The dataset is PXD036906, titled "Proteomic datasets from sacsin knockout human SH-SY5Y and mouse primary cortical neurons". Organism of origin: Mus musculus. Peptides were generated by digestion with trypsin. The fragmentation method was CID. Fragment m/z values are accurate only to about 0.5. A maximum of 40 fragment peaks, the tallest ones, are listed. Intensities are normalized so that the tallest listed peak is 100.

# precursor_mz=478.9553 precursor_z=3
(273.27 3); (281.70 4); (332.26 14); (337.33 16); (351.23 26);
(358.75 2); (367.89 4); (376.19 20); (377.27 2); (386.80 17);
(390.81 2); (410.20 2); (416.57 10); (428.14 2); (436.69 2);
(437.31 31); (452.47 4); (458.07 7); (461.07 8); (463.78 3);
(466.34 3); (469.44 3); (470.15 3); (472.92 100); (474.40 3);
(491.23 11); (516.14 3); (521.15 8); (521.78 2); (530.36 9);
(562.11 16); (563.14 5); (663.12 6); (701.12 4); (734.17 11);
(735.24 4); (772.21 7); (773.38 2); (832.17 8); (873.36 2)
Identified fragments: 332.26 (y3++) | 376.19 (y1+) | 377.27 (y1+ 13C) | 386.80 (b5++) | 437.31 (y5++ or b6++) | 491.23 (b2+) | 530.36 (b7++) | 562.11 (y2+ or b3+) | 663.12 (y3+) | 772.21 (b5+) | 773.38 (b5+ 13C)
Likeliest peptide: (tmt)-FNALPTWK(tmt)
Confidence in the match: probable, 95%
Also possible: (tmt)-FNAPLTWK(tmt) (outside chance, 5%)
These differ by one swap of neighbours.
PTMs: a TMT 6/10/11-plex tag on the N-terminus and a TMT 6/10/11-plex tag on K8
Chemical formula: C64[13C]8H109N13[15N]2O15
Cleavages seen: 3 of 7
From protein: Supervillin (Svil, Q8K4L3)
Neutral mass: 1433.844 Da